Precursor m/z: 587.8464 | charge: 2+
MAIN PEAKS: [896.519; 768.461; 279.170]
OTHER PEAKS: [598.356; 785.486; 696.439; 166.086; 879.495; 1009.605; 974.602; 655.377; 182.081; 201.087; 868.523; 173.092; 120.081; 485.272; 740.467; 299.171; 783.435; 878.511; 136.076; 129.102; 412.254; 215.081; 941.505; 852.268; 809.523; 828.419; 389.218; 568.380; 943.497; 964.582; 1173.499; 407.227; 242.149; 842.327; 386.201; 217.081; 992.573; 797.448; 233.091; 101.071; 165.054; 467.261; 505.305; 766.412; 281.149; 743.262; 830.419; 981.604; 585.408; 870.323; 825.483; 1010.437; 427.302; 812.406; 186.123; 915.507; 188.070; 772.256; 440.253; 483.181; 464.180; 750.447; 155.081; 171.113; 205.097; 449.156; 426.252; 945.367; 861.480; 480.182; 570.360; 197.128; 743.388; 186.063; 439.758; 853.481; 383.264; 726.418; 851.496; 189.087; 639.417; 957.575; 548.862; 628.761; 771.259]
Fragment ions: 166.086 y1+, 279.170 y2+, 407.227 y3+, 974.602 y9+, 201.087 b2+, 386.201 b4+, 485.272 b5+, 598.356 b6+, 655.377 b7+, 768.461 b8+, 896.519 b9+, 1009.605 b10+, 505.305 b10++, 389.218 y3-H2O+, 957.575 y9-NH3+, 467.261 b5-H2O+, 750.447 b8-H2O+, 878.511 b9-H2O+, 879.495 b9-NH3+, 439.758 b9-H2O++, 440.253 b9-NH3++, 992.573 b10-NH3+, 173.092 a2+, 570.360 a6+, 740.467 a8+, 868.523 a9+, 981.604 a10+, 171.113 int(IG), 186.123 int(GK), 242.149 int(LQ), 299.171 int(GLQ), 383.264 int(VIGL), 412.254 int(IGLQ), 101.071 immonium Q, 120.081 immonium F
Candidate peptides:
1. AEGKVIGLQIF, probability 99%
Molecular formula: C55H91N13O15; Calculated monoisotopic mass: 1173.6758 Da; Precursor mass error: +2.1 ppm; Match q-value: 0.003; From protein: Cell division cycle-associated protein 2 (CDCA2, Q69YH5); Organism: Homo sapiens

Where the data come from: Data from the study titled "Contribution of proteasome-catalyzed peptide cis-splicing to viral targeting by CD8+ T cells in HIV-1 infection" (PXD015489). Biological source: Homo sapiens. Experimental condition: strain: C8166; material: T cell line cells; treatment: uninfected; extract: HLA class I-bound peptides (W6/32 immunoprecipitation). A protease was not used on the sample before the peptides were measured. Instrument for these spectra: Orbitrap Fusion Lumos.